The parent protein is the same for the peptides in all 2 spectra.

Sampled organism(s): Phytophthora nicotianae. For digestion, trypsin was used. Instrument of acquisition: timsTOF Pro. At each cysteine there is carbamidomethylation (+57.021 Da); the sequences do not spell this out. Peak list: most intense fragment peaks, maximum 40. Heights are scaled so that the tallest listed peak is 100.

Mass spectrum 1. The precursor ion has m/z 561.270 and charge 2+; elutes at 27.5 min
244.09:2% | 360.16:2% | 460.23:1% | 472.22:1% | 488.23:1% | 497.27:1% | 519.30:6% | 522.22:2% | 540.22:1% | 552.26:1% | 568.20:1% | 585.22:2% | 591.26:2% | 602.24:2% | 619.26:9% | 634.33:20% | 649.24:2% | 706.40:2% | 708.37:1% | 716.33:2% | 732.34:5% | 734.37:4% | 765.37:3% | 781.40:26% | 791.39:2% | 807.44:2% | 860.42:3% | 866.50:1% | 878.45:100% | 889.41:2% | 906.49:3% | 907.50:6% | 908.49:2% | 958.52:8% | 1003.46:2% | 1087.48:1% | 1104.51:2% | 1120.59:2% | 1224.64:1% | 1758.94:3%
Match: ENPFDMQIK
Match probability: 0.99
Peak labels: 519.30 -> y4+ | 634.33 -> y5+ | 781.40 -> y6+ | 878.45 -> y7+ | 244.09 -> b2+ | 360.16 -> int. PFD | 619.26 -> int. PFDMQ | 732.34 -> int. PFDMQI

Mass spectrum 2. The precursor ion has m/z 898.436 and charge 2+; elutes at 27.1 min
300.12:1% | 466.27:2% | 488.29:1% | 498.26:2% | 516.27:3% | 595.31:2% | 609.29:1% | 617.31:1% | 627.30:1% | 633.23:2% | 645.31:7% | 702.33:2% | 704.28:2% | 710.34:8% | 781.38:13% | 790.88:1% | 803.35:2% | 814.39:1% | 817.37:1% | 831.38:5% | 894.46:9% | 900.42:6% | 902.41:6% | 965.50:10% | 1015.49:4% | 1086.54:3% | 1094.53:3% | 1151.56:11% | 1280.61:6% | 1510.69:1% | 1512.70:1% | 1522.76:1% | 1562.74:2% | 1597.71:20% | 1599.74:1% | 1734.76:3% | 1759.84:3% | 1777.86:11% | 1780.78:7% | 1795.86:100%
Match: VVSTEEGQ(deam)ALADEYGVK
Match probability: 0.99
Peak labels: 466.27 -> y4+ | 595.31 -> y5+ | 710.34 -> y6+ | 781.38 -> y7+ | 894.46 -> y8+ | 965.50 -> y9+ | 1094.53 -> y10+ | 1151.56 -> y11+ | 1280.61 -> y12+ | 1510.69 -> y14+ | 1597.71 -> y15+ | 516.27 -> b5+ | 645.31 -> b6+ | 702.33 -> b7+ | 831.38 -> b8+ | 902.41 -> b9+ | 1015.49 -> b10+ | 1086.54 -> b11+ | 498.26 -> b5-H2O+ | 627.30 -> b6-H2O+ | 1795.86 -> p+

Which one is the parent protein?
Ras-related protein Rab-1 (AM587_10017679, W2GLB2).

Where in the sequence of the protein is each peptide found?
ENPFDMQIK (5-13), VVSTEEGQALADEYGVK (133-149).

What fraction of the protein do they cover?
Coverage by residue: 26 of 202 (13%).